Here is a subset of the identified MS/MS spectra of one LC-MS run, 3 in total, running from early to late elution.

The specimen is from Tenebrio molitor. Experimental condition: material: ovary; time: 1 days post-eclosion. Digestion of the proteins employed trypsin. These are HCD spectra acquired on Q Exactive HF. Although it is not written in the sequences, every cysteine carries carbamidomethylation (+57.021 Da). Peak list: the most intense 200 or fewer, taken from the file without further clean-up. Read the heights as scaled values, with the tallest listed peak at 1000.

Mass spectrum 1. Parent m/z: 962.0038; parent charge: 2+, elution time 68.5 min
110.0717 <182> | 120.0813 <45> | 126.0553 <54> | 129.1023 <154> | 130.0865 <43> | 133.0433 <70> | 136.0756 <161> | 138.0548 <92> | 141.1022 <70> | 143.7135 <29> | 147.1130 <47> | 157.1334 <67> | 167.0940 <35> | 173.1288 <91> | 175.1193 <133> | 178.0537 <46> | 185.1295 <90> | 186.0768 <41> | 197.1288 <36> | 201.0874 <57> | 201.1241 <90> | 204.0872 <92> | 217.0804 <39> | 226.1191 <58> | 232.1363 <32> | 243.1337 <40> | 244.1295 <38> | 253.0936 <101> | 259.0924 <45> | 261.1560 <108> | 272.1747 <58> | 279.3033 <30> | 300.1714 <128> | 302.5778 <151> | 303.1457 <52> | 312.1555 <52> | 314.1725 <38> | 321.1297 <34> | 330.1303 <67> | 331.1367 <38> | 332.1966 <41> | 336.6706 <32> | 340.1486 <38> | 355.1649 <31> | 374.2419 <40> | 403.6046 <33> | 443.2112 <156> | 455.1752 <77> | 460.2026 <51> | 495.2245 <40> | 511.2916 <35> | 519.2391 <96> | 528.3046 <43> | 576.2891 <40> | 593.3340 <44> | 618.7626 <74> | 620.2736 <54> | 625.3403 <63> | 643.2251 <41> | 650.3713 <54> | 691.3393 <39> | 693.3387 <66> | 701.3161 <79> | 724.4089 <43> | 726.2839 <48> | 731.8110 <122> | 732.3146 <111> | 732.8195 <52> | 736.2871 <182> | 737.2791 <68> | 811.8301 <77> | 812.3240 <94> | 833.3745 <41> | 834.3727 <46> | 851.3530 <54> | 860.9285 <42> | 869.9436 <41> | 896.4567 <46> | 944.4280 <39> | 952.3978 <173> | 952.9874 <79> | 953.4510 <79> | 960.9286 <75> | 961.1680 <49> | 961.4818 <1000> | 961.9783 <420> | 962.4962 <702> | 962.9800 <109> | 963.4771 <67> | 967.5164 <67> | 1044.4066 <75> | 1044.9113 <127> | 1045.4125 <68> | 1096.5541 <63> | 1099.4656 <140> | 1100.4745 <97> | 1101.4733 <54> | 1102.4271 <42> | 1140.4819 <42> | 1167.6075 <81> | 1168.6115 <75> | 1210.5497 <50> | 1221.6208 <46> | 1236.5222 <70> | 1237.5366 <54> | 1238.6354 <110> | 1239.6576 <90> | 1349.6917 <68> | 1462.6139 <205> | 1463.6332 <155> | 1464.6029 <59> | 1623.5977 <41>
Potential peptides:
1. IAEELQAAEDKVNHLNK selected as M+1, confident
Molecular formula: C82H136N24O29
Protein match: Myosin heavy chain, muscle (GEV33_005107, A0A8J6HQ90)
Measured neutral mass: 1921.993 Da (M+1 peak)
What each peak is: 110.07: H immonium, 129.10: y1-H2O, 130.09: y1-NH3, 147.11: y1, 157.13: a2, 185.13: b2, 244.13: y2-NH3, 261.16: y2, 314.17: b3, 330.13: internal-AEE, 374.24: y3, 443.21: b4, 511.29: y4, 625.34: y5, 724.41: y6, 860.93: y15-NH3^2, 896.46: y16-NH3^2, 952.99: p-NH3^2, 967.52: y8, 1096.55: y9, 1167.61: y10, 1168.61: y10 iso1, 1221.62: y11-NH3, 1238.64: y11, 1349.69: y12-NH3

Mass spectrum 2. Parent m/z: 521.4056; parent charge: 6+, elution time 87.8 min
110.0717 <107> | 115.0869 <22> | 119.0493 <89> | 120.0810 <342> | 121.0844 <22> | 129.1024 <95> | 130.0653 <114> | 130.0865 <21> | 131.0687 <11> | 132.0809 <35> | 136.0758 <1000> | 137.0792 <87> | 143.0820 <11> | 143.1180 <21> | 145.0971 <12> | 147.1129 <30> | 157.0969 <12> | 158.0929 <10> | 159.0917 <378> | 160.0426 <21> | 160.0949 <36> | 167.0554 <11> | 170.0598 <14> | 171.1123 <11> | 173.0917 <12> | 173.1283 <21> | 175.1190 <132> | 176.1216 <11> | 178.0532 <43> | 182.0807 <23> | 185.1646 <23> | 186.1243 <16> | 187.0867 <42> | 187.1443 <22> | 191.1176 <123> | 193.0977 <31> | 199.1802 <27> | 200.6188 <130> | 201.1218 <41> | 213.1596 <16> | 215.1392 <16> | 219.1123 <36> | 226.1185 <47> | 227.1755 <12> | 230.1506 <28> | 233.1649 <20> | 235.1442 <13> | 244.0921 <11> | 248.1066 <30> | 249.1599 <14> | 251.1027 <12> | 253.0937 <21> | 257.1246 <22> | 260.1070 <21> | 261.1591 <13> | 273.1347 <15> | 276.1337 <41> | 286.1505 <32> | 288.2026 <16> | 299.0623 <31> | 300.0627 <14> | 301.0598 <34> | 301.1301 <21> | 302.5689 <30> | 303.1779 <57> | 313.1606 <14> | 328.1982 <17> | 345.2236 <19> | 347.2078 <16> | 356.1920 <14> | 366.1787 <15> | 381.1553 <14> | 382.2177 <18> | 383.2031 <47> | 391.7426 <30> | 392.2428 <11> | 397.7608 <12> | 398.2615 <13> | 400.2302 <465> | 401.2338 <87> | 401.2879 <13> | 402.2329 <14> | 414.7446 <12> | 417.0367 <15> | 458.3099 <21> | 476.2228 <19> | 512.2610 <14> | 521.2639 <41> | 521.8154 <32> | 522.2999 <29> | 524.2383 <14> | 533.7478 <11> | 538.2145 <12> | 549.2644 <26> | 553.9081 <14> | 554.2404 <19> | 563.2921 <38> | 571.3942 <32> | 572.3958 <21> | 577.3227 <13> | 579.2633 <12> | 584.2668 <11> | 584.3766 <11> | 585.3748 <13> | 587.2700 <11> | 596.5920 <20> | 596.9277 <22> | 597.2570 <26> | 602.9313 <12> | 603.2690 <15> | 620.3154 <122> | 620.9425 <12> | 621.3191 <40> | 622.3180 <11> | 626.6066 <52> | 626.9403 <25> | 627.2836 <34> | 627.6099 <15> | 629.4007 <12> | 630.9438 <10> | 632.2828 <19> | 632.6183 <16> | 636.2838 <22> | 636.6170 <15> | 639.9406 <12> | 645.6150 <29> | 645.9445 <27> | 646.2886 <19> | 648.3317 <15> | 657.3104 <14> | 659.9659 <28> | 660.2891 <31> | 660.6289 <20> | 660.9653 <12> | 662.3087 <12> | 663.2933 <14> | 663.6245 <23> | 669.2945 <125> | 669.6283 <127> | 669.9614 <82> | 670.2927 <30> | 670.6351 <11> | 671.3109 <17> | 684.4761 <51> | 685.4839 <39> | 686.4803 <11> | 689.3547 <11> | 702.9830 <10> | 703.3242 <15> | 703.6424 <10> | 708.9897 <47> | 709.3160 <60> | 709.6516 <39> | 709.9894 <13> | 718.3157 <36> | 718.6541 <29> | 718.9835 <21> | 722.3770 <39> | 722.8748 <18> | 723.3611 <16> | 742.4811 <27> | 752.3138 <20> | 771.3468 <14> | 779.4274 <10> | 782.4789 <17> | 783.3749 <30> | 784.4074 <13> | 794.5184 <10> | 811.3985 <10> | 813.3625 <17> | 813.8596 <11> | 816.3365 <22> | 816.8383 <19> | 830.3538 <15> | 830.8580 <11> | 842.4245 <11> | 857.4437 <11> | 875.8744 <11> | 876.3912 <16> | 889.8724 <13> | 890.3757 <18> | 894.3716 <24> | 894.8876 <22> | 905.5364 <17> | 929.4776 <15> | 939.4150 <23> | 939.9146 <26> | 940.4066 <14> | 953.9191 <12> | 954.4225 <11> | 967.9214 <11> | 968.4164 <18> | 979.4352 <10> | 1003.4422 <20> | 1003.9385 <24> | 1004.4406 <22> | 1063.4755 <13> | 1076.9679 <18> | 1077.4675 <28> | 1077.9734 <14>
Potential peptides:
1. AFGVHDQSHSFQFHHDQFWYGYPQR selected as M+2, confident
Molecular formula: C146H185N41O38
Measured neutral mass: 3122.390 Da (M+2 peak)
What each peak is: 110.07: H immonium, 120.08: F immonium, 121.08: F immonium iso1, 129.10: internal-GV-CO, 136.08: Y immonium, 137.08: Y immonium iso1, 157.10: internal-GV, 158.09: y1-NH3, 159.09: W immonium, 160.09: W immonium iso1, 175.12: y1, 176.12: y1 iso1, 191.12: a2, 200.62: y3^2, 201.12: y3^2 iso1, 219.11: b2, 226.12: internal-PQ, 244.09: internal-DQ, 253.09: internal-HD, 276.13: b3, 286.15: y2-NH3, 303.18: y2, 382.22: y3-H2O, 383.20: y3-NH3, 400.23: y3, 401.23: y3 iso1, 402.23: y3 iso2, 512.26: b5, 554.24: internal-FWYG, 563.29: y4, 620.32: y5, 621.32: y5 iso1, 622.32: y5 iso2, 626.61: b16^3, 626.94: b16^3 iso1, 627.28: b6, 669.29: b17^3, 669.63: b17^3 iso1, 669.96: b17^3 iso2, 670.29: b17^3 iso3, 671.31: b12^2, 718.32: b18^3, 718.65: b18^3 iso1, 718.98: b18^3 iso2, 783.37: y6, 813.36: b14^2, 813.86: b14^2 iso1, 939.42: b16^2, 939.91: b16^2 iso1, 968.42: y23^3, 979.44: b9, 1003.44: b17^2, 1003.94: b17^2 iso1, 1004.44: b17^2 iso2, 1063.48: y16-NH3^2, 1076.97: b18^2, 1077.47: b18^2 iso1, 1077.97: b18^2 iso2

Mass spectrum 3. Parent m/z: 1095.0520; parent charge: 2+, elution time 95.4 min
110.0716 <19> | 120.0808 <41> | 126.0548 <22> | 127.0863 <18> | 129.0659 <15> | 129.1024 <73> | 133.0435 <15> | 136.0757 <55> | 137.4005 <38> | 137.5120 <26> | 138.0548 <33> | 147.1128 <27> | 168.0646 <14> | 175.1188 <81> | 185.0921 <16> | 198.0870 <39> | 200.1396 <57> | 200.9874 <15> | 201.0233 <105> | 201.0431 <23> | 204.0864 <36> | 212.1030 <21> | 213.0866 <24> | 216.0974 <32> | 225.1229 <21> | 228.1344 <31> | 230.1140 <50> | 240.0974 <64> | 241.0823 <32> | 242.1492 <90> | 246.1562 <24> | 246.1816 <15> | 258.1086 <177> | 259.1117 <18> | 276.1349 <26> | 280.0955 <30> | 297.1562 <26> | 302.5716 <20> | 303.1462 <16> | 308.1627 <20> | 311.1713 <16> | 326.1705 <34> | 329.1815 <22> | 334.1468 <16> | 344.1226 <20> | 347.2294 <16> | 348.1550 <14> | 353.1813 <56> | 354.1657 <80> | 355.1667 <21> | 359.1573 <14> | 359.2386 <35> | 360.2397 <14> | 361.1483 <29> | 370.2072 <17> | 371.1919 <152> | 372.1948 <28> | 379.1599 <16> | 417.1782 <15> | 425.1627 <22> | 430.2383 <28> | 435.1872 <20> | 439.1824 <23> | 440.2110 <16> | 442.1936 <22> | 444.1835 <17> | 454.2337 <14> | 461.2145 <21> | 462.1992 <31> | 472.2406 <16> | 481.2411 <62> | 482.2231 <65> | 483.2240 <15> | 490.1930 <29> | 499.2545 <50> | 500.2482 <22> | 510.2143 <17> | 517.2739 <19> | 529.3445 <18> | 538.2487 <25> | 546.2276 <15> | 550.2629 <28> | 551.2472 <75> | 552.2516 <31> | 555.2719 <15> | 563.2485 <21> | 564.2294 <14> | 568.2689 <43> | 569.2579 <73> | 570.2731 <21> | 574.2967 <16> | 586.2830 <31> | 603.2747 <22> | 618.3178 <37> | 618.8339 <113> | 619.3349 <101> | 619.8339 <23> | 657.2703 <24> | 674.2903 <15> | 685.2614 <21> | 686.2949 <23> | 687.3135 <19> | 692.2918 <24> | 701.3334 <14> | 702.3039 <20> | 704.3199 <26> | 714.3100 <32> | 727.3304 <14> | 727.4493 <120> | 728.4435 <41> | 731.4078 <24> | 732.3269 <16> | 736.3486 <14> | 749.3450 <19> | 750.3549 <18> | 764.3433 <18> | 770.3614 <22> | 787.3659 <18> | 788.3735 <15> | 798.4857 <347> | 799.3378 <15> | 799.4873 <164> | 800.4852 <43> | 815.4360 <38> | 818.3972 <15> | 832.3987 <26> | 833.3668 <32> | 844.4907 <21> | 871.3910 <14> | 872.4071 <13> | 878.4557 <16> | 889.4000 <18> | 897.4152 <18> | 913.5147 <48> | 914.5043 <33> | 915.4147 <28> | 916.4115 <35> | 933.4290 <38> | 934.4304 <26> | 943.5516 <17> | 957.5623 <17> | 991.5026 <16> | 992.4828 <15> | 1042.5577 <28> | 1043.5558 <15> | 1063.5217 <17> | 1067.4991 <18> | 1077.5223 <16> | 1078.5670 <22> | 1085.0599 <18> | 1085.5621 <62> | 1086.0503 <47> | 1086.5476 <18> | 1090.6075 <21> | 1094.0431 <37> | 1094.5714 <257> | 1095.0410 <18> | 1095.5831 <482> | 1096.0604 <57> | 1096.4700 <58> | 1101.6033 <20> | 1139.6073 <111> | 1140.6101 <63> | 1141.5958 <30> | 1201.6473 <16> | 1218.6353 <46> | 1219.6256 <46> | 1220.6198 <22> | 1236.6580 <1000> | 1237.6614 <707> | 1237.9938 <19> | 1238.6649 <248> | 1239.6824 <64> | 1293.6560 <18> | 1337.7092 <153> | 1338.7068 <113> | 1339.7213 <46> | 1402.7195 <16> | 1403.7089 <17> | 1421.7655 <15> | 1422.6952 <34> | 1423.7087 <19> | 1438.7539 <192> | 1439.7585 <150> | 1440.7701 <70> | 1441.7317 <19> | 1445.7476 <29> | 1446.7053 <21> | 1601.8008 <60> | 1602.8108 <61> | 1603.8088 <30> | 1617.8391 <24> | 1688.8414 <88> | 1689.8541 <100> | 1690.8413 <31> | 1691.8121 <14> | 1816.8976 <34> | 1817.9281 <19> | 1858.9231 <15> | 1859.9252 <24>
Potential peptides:
1. QEIQSYTTPPEDAPTGLLAR selected as M+2, confident
Molecular formula: C95H151N25O34
Protein match: Rho GDP-dissociation inhibitor 3 (GEV33_007427, A0A8J6HAT9)
Measured neutral mass: 2188.089 Da (M+2 peak)
What each peak is: 136.08: Y immonium, 175.12: y1, 198.09: internal-QS-H2O, 216.10: internal-QS, 230.11: a2, 240.10: b2-H2O, 241.08: b2-NH3, 242.15: internal-IQ, 246.16: y2, 258.11: b2, 259.11: b2 iso1, 311.17: internal-IQS-H2O, 329.18: internal-IQS, 353.18: b3-H2O, 354.17: b3-NH3, 355.17: b3-NH3 iso1, 359.24: y3, 360.24: y3 iso1, 361.15: internal-QSY-H2O, 371.19: b3, 372.19: b3 iso1, 379.16: internal-QSY, 439.18: internal-PPED, 481.24: b4-H2O, 482.22: b4-NH3, 483.22: b4-NH3 iso1, 499.25: b4, 529.34: y5, 568.27: b5-H2O, 569.26: b5-NH3, 586.28: b5, 618.83: y12^2, 619.33: y12^2 iso1, 619.83: y12^2 iso2, 727.45: y7, 732.33: b6-NH3, 749.35: b6, 750.35: b6 iso1, 798.49: y8, 799.49: y8 iso1, 800.49: y8 iso2, 833.37: b7-NH3, 913.51: y9, 933.43: b8-H2O, 934.43: b8-H2O iso1, 1042.56: y10, 1043.56: y10 iso1, 1085.06: p-H2O^2, 1085.56: p-H2O^2 iso1, 1094.04: p^2, 1139.61: y11, 1140.61: y11 iso1, 1218.64: y12-H2O, 1236.66: y12, 1237.66: y12 iso1, 1238.66: y12 iso2, 1337.71: y13, 1338.71: y13 iso1, 1339.72: y13 iso2, 1438.75: y14, 1439.76: y14 iso1, 1440.77: y14 iso2, 1601.80: y15, 1602.81: y15 iso1, 1603.81: y15 iso2, 1688.84: y16, 1689.85: y16 iso1, 1816.90: y17